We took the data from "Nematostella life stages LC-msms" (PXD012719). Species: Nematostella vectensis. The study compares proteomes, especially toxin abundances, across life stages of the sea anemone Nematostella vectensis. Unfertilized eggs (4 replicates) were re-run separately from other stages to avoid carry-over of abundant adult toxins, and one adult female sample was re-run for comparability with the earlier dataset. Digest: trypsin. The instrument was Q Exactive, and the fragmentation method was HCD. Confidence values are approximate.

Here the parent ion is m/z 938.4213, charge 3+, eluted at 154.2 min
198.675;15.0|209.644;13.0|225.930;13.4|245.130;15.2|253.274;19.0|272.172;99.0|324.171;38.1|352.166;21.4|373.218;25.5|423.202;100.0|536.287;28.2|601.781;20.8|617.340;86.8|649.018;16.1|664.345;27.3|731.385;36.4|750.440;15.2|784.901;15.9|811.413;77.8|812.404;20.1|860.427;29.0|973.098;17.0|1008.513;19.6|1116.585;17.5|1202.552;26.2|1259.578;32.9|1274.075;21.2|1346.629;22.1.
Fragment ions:
- internal PF, 245.130
- y2, 272.172
- a2, 324.171
- b2, 352.166
- y3, 373.218
- b3, 423.202
- b4, 536.287
- y10²⁺, 601.781
- y5, 617.340
- b5, 664.345
- y6, 731.385
- b6, 811.413
- y7, 860.427
- y10, 1202.552
- y11, 1259.578
- y12, 1346.629
Proposed peptide: (+57.02)-FFAIQFFGEC(+57.02)YSGPNMENPFTPR
Certainty: 75%
Other contenders: other (25%)
Observed mass: 2812.242 Da